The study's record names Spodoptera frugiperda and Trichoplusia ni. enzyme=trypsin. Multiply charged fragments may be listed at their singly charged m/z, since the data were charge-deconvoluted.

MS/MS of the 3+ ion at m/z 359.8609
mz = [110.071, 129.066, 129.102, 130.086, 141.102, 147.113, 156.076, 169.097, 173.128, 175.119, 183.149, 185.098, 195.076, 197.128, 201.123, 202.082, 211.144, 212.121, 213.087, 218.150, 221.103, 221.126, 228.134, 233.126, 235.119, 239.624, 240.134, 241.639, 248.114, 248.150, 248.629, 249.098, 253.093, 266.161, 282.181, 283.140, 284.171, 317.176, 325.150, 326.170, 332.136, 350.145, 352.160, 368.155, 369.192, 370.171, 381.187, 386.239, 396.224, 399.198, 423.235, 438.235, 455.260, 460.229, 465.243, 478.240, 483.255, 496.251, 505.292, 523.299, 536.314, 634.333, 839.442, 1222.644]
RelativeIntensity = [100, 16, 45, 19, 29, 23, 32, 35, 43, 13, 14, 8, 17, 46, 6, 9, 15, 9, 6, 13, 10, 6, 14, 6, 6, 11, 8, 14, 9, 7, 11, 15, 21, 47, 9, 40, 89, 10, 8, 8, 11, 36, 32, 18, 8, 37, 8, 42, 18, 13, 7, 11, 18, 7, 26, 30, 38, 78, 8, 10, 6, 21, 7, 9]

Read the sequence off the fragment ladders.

The precursor sits at m/z 359.8609 with charge 3+, so the neutral mass is 1076.561 Da.

The y ions, taken from the C-terminus, build up from water plus a proton (19.018):
y1 147.113: +128.095 = K
y2 284.171: +137.058 = H
y3 399.198: +115.027 = D
y4 496.251: +97.053 = P
From the final y ion to the full peptide (MH+): 581.32 = an unassigned stretch

Reading from the N-terminal end, the b series starts at a proton (1.007):
b2 211.144: +210.137 = a mass that would fit L/I + P
b3 282.181: +71.037 = A
b4 396.224: +114.043 = N
b5 483.255: +87.031 = S

Given the precursor mass, the b ion at 483.255 and the y ion at 496.251 break bonds that are 99.07 apart: V

Reading, N- to C-terminus: [210.137 Da]ANSVPDHK (unresolved stretches are given as masses).

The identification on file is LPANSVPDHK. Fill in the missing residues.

LP weighs 210.137, for the gap of 210.137.
Whole peptide: calculated 1076.561 Da, measured 1076.561.

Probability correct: 95%
Ions assigned: 147.113 = y1; 284.171 = y2; 399.198 = y3; 496.251 = y4; 248.629 = y4 2+; 211.144 = b2; 282.181 = b3; 396.224 = b4; 483.255 = b5; 129.102 = y1-H2O; 130.086 = y1-NH3; 266.161 = y2-H2O; 381.187 = y3-H2O; 478.240 = y4-H2O; 239.624 = y4-H2O 2+; 465.243 = b5-H2O; 183.149 = a2; 455.260 = a5; 283.140 = int PAN; 350.145 = int PDH; 370.171 = int PANS; 110.071 = immonium H